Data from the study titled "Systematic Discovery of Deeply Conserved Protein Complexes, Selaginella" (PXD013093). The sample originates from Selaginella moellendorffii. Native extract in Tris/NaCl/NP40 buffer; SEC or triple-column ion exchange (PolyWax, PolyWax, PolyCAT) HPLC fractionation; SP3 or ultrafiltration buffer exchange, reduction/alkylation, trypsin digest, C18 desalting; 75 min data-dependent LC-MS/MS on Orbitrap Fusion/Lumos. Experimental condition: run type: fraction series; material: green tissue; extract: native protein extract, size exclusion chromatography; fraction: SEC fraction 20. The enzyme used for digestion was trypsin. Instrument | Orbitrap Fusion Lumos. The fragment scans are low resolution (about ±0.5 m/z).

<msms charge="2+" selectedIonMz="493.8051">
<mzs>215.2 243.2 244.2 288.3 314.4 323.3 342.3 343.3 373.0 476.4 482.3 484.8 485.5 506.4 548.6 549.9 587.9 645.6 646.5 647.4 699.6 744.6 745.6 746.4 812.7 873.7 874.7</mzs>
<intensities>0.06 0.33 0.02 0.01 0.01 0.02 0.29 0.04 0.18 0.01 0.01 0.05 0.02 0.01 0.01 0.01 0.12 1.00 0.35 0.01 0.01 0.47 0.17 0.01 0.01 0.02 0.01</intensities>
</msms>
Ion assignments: {"215.2": "a2+", "243.2": "b2+", "314.4": "a3+", "323.3": "y5++", "342.3": "b3+", "373.0": "y6++", "484.8": "parent-H2O++", "645.6": "y5+", "646.5": "y5+ 13C", "699.6": "b6+", "744.6": "y6+", "745.6": "y6+ 13C", "812.7": "b7+", "873.7": "y7+", "874.7": "y7+ 13C"}
Plausible peptides:
* LEVPFILR | high, 99%
Mods: none | Calculated mass: 985.5961 Da | Precursor mass error: -0.4 ppm | Intensity explained: 91% | Order not fixed by the main ion series: P4-I6